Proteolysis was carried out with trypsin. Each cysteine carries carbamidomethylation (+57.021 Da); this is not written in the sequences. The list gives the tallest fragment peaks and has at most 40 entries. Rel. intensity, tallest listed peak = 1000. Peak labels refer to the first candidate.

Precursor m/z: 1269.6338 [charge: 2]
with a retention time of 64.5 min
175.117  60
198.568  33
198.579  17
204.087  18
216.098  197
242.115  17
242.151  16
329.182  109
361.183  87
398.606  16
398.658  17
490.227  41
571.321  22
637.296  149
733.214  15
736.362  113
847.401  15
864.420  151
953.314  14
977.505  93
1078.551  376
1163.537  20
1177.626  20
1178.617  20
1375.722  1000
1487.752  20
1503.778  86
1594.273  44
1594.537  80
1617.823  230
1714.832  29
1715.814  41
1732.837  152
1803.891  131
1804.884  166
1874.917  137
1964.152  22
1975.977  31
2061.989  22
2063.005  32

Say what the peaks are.
175.117 y1+ +R; 361.183 y3+ +GE; 490.227 y4+ +E; 637.296 y5+ +F; 736.362 y6+ +V; 864.420 y7+ +Q; 977.505 y8+ +I; 1078.551 y9+ +T; 1177.626 y10+ +V; 1375.722 y12+ +PT; 1503.778 y13+ +Q; 1617.823 y14+ +N; 1732.837 y15+ +D; 1803.891 y16+ +A; 1874.917 y17+ +A; 1975.977 y18+ +T; 2063.005 y19+ +S; 216.098 b2+ +SQ; 329.182 b3+ +I; 1163.537 b11+; 847.401 y7-NH3+; 1714.832 y15-H2O+; 1715.814 y15-NH3+; 242.151 int QI; 1804.884 y16+ isotope

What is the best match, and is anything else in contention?
#1 SQIFSTAADNQPTVTIQVFEGER, probability 0.99

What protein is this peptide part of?
Putative heat shock protein 70 (Hsp70) (G4V910), residues 443 to 465.

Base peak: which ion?
You are looking at y12+ at m/z 1375.722, which corresponds to the last 12 residues (PTVTIQVFEGER), charge 1+.